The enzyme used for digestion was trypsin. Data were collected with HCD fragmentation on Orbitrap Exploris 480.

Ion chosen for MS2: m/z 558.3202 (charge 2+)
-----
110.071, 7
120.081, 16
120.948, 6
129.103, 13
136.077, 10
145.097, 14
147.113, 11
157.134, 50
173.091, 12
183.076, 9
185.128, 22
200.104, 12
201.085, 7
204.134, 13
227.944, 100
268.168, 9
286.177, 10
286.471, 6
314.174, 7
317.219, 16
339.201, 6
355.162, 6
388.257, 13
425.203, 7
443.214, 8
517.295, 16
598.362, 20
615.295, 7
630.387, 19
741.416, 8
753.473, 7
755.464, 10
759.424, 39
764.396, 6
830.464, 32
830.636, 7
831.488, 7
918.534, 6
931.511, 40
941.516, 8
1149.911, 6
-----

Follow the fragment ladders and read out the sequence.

Precursor neutral mass is 1114.626 Da (m/z 558.3202, charge state 2+).

y ladder as read from the C-terminus, with water plus a proton (19.018) as the base:
y1 147.113: +128.095 = K
y2 204.134: +57.021 = G
y3 317.219: +113.085 = L/I
y4 388.257: +71.038 = A
y5 517.295: +129.038 = E
y6 630.387: +113.092 = L/I
y7 759.424: +129.037 = E
y8 830.464: +71.040 = A
y9 931.511: +101.047 = T
Subtracting the last y ion from MH+: 184.12 = possibly A + L/I

b series, read from the N-terminus, starting from a proton (1.007):
b2 185.128: +184.121 = possibly A + L/I
b3 286.177: +101.049 = T

Result: [gap 184.121]TAELEALGK, incomplete where a mass is shown. L stands for leucine or isoleucine, which have the same mass.

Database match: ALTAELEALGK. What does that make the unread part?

AL weighs 184.121, for the gap of 184.121.
Total: 1114.623 Da calculated, 1114.626 Da from the precursor.

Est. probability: 0.99
Labelled peaks: 157.13 -> a2 | 931.51 -> y9 | 759.42 -> y7 | 830.46 -> y8 | 185.13 -> b2 | 630.39 -> y6 | 517.30 -> y5 | 317.22 -> y3 | 145.10 -> internal-TA-CO | 129.10 -> y1-H2O | 204.13 -> y2 | 388.26 -> y4 | 173.09 -> internal-TA | 147.11 -> y1 | 286.18 -> b3 | 183.08 -> internal-AE-H2O | 268.17 -> b3-H2O | 741.42 -> y7-H2O | 443.21 -> internal-AELE | 314.17 -> internal-AEL | 201.09 -> internal-AE | 339.20 -> b4-H2O